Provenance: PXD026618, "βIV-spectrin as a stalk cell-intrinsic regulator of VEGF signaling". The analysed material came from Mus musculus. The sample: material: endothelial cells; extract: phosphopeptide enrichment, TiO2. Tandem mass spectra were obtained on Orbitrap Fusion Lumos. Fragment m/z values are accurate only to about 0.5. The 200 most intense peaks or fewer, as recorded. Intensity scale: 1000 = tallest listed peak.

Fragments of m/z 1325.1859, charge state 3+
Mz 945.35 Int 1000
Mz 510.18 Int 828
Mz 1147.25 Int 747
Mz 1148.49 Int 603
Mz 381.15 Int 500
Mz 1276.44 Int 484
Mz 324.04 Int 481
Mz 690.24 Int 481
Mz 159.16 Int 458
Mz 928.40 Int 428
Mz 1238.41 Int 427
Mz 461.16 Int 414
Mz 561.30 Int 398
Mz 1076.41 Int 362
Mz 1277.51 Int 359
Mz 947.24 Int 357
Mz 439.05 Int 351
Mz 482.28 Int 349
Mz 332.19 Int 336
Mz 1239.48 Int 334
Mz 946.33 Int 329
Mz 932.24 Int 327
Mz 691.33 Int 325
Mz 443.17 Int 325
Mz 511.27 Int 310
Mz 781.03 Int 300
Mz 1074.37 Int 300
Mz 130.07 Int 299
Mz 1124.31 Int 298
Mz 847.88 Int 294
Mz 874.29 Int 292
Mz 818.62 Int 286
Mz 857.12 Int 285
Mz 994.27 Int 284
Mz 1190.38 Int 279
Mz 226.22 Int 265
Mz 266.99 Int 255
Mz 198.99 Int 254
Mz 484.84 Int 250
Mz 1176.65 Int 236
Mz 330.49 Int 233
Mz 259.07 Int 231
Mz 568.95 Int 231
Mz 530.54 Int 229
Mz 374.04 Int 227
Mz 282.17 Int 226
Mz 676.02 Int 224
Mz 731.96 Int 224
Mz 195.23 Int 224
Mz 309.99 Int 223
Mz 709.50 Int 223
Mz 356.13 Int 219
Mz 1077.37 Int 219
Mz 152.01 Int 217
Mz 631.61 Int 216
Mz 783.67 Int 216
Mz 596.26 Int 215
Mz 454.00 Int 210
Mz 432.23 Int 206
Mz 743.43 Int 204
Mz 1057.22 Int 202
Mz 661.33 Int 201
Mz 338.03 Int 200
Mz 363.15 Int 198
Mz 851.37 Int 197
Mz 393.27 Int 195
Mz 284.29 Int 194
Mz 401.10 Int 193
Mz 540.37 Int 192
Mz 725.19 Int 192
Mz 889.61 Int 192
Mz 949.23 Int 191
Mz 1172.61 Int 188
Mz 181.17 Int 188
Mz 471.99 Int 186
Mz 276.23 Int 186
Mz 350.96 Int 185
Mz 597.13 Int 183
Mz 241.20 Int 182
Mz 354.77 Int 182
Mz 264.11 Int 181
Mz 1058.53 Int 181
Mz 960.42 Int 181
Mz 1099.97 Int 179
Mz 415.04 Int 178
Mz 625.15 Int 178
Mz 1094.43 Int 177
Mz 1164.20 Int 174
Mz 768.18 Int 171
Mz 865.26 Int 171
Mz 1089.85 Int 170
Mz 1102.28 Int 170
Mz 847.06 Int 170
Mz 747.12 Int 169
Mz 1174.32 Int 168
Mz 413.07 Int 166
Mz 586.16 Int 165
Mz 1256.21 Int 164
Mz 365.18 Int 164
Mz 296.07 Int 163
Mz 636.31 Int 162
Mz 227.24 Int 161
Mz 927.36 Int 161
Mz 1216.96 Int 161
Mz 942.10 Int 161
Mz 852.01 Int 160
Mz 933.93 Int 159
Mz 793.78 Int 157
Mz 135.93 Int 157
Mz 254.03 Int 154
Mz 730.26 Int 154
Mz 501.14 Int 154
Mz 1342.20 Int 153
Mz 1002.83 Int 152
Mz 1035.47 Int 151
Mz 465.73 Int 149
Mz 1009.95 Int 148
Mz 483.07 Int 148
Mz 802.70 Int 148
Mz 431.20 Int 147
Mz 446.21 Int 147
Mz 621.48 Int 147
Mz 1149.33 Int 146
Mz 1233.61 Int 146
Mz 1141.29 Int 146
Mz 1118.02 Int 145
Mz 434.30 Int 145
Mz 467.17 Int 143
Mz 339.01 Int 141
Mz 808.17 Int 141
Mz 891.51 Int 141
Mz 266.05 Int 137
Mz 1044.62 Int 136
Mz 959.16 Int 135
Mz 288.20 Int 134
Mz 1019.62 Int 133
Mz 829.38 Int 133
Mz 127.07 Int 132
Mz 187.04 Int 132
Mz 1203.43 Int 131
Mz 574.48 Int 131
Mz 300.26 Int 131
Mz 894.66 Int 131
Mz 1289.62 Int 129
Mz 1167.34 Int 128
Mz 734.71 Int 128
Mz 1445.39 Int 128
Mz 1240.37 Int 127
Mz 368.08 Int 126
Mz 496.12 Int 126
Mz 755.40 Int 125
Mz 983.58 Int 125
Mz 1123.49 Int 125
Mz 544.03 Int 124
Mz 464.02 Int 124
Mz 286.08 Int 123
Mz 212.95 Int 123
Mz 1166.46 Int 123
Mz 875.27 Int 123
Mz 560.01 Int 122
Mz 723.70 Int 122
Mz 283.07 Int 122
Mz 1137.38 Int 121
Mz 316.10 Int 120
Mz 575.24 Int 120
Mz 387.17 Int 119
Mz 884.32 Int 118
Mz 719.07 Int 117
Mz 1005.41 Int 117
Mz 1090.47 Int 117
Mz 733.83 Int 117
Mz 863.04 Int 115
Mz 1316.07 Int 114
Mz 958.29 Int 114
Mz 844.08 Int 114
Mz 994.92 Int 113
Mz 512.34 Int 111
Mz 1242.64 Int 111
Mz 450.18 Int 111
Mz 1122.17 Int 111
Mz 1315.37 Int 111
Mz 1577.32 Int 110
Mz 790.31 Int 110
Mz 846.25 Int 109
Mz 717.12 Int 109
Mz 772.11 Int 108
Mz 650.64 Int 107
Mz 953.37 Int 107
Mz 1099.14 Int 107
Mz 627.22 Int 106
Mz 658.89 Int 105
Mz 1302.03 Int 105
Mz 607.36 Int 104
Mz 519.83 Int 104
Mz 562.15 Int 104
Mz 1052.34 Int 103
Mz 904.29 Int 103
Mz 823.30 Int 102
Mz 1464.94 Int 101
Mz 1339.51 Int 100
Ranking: no peptide assigned
Observed mass: 3972.536 Da